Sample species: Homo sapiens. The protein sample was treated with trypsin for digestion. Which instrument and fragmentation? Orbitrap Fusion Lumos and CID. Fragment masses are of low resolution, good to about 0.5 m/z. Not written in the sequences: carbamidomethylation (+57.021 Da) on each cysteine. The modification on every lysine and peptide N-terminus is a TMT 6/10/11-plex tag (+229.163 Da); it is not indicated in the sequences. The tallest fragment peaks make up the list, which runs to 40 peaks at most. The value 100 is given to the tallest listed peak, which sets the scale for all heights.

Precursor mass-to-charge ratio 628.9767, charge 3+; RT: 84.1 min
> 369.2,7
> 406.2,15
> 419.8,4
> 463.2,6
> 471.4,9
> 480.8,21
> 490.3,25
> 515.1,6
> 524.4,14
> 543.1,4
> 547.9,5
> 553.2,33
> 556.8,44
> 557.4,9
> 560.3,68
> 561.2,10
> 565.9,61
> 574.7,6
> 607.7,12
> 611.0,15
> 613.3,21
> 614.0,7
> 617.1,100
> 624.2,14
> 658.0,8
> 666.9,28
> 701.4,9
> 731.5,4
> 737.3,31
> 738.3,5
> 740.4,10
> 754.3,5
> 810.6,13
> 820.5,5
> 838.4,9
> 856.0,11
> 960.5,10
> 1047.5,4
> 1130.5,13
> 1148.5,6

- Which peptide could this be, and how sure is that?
  1) FLPNSGDSTLAM(ox)CAR: 99%

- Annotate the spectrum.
  369.2 is y6 2+, 406.2 is y3, 419.8 is y7 2+, 463.2 is y8 2+, 480.8 is b7 2+, 490.3 is b2, 524.4 is b8 2+, 553.2 is y4, 565.9 is b9-H2O 2+, 574.7 is b9 2+, 624.2 is y5, 658.0 is b11-H2O 2+, 666.9 is b11 2+, 701.4 is b4, 731.5 is b12-H2O 2+, 737.3 is y6, 738.3 is y6 isotope, 740.4 is b12 2+, 838.4 is y7, 856.0 is b14 2+, 960.5 is b7, 1047.5 is b8, 1130.5 is b9-H2O, 1148.5 is b9

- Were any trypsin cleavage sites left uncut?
  No missed cleavages.